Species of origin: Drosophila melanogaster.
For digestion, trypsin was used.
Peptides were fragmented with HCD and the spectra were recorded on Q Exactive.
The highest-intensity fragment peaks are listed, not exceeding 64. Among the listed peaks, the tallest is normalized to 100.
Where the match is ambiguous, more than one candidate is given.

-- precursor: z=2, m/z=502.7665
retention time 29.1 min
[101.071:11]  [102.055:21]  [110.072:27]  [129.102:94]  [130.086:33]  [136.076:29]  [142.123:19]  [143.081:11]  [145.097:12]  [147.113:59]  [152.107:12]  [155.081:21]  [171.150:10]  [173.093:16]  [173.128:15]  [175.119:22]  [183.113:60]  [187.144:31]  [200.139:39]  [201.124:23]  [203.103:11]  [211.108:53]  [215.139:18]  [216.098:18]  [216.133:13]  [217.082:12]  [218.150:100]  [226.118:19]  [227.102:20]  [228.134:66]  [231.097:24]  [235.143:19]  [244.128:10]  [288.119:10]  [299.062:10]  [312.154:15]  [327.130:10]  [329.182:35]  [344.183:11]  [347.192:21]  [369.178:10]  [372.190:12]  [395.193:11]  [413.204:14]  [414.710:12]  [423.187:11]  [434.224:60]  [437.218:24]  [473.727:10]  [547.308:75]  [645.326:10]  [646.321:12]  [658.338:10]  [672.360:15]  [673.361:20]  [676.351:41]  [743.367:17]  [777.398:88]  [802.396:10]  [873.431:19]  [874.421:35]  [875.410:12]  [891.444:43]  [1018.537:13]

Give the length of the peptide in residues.
The peptide is 9 residues long.

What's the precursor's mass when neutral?
With 1.00728 as the proton mass, (m/z − 1.00728) × 2 = 1003.518 Da.

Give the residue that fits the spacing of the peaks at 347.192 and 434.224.
The difference is 87.032, which corresponds to serine (S), residue mass 87.032.

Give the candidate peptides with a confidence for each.
LNTELSEAK 99%

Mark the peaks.
  102.055 Imm-E
  129.102 y1-H2O
  130.086 y1-NH3
  147.113 y1
  200.139 a2
  201.124 y2-NH3
  203.103 int(TE-CO)
  211.108 b2-NH3
  216.098 int(NT)
  217.082 int(SE)
  218.150 y2
  228.134 b2
  231.097 int(TE)
  288.119 int(SEA)
  312.154 b3-NH3
  329.182 b3
  344.183 int(TEL)
  347.192 y3
  434.224 y4
  437.218 y8-H2O²⁺
  547.308 y5
  658.338 b6
  676.351 y6
  777.398 y7
  873.431 y8-H2O
  874.421 y8-NH3
  891.444 y8

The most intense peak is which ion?
m/z 218.150 is labelled y2, which refers to the last 2 residues (AK), charge 1+.

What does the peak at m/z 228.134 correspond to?
The peak at m/z 228.134 comes from b2, that is, the first 2 residues (LN), charge 1+.

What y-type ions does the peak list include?
y1, y2, y3, y4, y5, y6, y7 and y8.